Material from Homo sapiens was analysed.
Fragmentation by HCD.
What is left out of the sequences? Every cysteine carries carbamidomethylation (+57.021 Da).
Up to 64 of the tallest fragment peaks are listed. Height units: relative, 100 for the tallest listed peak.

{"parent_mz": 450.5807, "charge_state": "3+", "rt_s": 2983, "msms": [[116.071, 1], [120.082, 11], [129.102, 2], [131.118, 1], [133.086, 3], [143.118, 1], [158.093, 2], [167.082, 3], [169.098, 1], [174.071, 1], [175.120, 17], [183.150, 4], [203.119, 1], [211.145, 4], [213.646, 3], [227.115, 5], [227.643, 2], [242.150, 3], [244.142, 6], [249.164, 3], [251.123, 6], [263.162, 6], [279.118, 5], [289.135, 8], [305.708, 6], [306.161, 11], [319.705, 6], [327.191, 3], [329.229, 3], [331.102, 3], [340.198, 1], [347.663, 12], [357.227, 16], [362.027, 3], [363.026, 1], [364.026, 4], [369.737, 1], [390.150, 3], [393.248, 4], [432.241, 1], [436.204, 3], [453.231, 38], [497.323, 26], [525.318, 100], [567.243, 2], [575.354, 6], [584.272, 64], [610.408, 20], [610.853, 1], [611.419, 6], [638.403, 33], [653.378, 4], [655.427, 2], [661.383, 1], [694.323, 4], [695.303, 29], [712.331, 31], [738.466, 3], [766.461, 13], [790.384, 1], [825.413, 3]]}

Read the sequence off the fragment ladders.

Precursor: m/z 450.5807; charge: 3+; neutral mass: 1348.720 Da.

Here is the y series, read from the C-terminus and starting from water plus a proton (19.018):
y1 175.120: +156.102 = R
y2 306.161: +131.041 = M
y3 453.231: +147.070 = F
y4 584.272: +131.041 = M
y5 712.331: +128.059 = Q
y6 825.413: +113.082 = L/I
Last y ion to whole peptide (MH+): 524.31 = a gap that this step does not resolve

b ions read from the N-terminal end; the starting point is a proton (1.007):
b2 244.142: +243.135 = tentatively D + K, or R + S, order unknown
b3 357.227: +113.085 = L/I
b5 525.318: +168.091 = tentatively A + P, order unknown
b6 638.403: +113.085 = L/I
b7 766.461: +128.058 = Q

Together the steps give {243.135}L{168.091}LQMFMR, with each open stretch written as its mass. Each L may be isoleucine.

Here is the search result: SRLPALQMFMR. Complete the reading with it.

SR accounts for the 243.135 gap (calc. 243.133).
PA accounts for the 168.091 gap (calc. 168.090).
Whole peptide: calculated 1348.711 Da, measured 1348.720.

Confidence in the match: secure, 99%
Peak assignments: b5 at 525.318, y4 at 584.272, y3 at 453.231, b6 at 638.403, y5 at 712.331, y5-NH3 at 695.303, a5 at 497.323, a6 at 610.408, y1 at 175.120, b3 at 357.227, b7 at 766.461, y2 at 306.161, immonium F at 120.082, y2-NH3 at 289.135, internal MF-CO at 251.123, b6^2 at 319.705, b5^2 at 263.162, b2 at 244.142, internal MF at 279.118, internal LP-CO at 183.150, internal LP at 211.145, a7 at 738.466, y6 at 825.413, y3-NH3 at 436.204, internal LQ at 242.150, a3 at 329.229, y1-NH3 at 158.093, y4-NH3 at 567.243, b4^2 at 227.643, internal PA at 169.098, b3-NH3 at 340.198